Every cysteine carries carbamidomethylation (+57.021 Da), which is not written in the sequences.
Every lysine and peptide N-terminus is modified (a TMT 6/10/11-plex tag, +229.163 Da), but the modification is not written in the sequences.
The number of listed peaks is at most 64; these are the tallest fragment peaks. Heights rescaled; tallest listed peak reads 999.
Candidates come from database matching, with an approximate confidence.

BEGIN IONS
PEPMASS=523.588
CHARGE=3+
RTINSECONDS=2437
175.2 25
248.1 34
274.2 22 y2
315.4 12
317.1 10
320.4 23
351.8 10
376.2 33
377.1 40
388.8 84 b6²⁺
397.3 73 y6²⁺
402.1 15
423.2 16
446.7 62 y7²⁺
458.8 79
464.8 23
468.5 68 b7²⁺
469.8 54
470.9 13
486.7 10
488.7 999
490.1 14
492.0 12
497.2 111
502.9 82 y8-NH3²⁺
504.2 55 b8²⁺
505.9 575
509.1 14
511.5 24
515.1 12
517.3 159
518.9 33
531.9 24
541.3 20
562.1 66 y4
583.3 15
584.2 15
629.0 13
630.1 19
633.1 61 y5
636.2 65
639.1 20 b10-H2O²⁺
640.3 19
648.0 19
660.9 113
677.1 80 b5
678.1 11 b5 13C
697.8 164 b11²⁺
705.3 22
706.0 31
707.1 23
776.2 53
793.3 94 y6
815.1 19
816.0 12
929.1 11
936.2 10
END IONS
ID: GGFGEVCACQVR
Chance of being right: 99%
Modifications: only the fixed ones | Calculated monoisotopic mass: 1567.7438 Da | Intensity explained: 25% | Observed mass: 1567.742 Da

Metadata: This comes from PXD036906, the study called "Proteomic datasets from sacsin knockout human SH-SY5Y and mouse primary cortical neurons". The sample originates from Mus musculus. The protein sample was treated with trypsin for digestion. Method used for fragmentation: CID. Fragment tolerance: 0.5 m/z.